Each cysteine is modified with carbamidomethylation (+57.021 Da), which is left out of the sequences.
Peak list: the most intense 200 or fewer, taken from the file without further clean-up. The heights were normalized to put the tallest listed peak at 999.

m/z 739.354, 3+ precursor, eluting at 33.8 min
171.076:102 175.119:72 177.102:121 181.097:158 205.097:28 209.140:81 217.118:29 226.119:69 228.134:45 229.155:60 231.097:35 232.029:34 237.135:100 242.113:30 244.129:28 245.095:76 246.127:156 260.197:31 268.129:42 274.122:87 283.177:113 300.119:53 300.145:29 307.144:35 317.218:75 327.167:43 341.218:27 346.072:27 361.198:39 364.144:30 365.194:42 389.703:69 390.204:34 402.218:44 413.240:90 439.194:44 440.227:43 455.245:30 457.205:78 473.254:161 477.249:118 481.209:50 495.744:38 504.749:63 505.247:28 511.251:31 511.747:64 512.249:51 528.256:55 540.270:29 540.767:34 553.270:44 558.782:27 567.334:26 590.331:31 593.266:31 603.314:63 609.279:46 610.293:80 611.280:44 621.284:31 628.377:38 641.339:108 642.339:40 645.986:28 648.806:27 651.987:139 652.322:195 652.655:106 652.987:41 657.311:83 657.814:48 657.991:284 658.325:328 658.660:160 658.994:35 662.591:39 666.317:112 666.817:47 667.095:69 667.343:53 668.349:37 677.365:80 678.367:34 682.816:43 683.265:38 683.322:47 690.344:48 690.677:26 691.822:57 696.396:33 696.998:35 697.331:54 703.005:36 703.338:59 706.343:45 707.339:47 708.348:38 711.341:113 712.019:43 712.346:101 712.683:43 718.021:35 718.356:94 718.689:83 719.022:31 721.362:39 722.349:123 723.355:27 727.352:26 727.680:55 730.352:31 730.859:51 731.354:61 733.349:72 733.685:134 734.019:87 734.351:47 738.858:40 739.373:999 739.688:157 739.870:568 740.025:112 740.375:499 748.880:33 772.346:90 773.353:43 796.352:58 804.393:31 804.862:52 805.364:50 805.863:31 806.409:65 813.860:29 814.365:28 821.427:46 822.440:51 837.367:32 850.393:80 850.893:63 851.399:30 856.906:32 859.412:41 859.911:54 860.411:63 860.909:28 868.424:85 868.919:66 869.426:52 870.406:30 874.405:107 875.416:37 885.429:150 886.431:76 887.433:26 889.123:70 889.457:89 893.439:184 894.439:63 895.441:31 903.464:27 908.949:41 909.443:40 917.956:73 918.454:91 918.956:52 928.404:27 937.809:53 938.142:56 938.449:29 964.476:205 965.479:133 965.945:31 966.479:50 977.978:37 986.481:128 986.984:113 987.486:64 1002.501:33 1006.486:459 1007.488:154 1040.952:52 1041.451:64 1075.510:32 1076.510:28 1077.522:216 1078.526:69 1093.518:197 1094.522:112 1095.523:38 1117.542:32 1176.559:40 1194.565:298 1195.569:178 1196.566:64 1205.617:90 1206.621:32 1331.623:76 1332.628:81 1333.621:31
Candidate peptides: {"M[+15.9949]PHVQYIHTEASESLCGLK": "99%"}
Modified residues: oxidation on M1; Molecular formula: C95H150N26O31S2; Monoisotopic mass: 2215.0402 Da; Backbone bonds with an ion: 17 of 18; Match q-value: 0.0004; From protein: Metalloproteinase inhibitor 3 (TIMP3, P35625); Location: 76-94; Taxon: Homo sapiens; Order taken from the database: L18-K19
Peak annotations:
  260.197 y2
  317.218 y3
  477.249 y4
  590.331 y5
  677.365 y6
  806.409 y7
  893.439 y8
  964.476 y9
  1093.518 y10
  1194.565 y11
  1331.623 y12
  666.317 y12^2
  804.393 y14^2
  868.424 y15^2
  917.956 y16^2
  986.481 y17^2
  657.991 y17^3
  690.344 y18^3
  245.095 b2
  609.279 b5
  772.346 b6
  885.429 b7
  511.747 b8^2
  813.860 b14^2
  870.406 b15^2
  1075.510 y10-H2O
  1176.559 y11-H2O
  657.311 y12-H2O^2
  859.412 y15-H2O^2
  859.911 y15-NH3^2
  908.949 y16-H2O^2
  977.978 y17-NH3^2
  181.097 b2-CH4SO
  364.144 b3-H2O
  708.348 b6-CH4SO
  821.427 b7-CH4SO
  553.270 b9-H2O^2
  804.862 b14-H2O^2
  718.021 p-CH4SO^3
  733.349 p-H2O^3
  733.685 p-NH3^3
  365.194 internal HVQ
  439.194 internal HTEA
  528.256 internal HVQY
  512.249 b8^2 isotope
  657.814 y12-H2O^2 isotope
  658.325 y17^3 isotope
  658.660 y17^3 2nd isotope
  658.994 y17^3 3rd isotope
  666.817 y12^2 isotope
  678.367 y6 isotope
  690.677 y18^3 isotope
  734.019 p-NH3^3 isotope
  734.351 p-NH3^3 2nd isotope
  773.353 b6 isotope
  805.364 b14-H2O^2 isotope
  805.863 b14-H2O^2 2nd isotope
  814.365 b14^2 isotope
  860.411 y15-NH3^2 isotope
  860.909 y15-NH3^2 2nd isotope
  868.919 y15^2 isotope
  869.426 y15^2 2nd isotope
  886.431 b7 isotope
  887.433 b7 2nd isotope
  894.439 y8 isotope
  895.441 y8 2nd isotope
  909.443 y16-H2O^2 isotope
  918.454 y16^2 isotope
  918.956 y16^2 2nd isotope
  965.479 y9 isotope
  966.479 y9 2nd isotope
  986.984 y17^2 isotope
  987.486 y17^2 2nd isotope
  1076.510 y10-H2O isotope
  1094.522 y10 isotope
  1095.523 y10 2nd isotope
  1195.569 y11 isotope
  1196.566 y11 2nd isotope
  1332.628 y12 isotope
  1333.621 y12 2nd isotope

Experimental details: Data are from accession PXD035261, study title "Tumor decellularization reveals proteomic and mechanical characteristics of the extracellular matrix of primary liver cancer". Species: Homo sapiens. Protein cleavage by trypsin. Fragmentation: HCD; instrument: Orbitrap Fusion Lumos.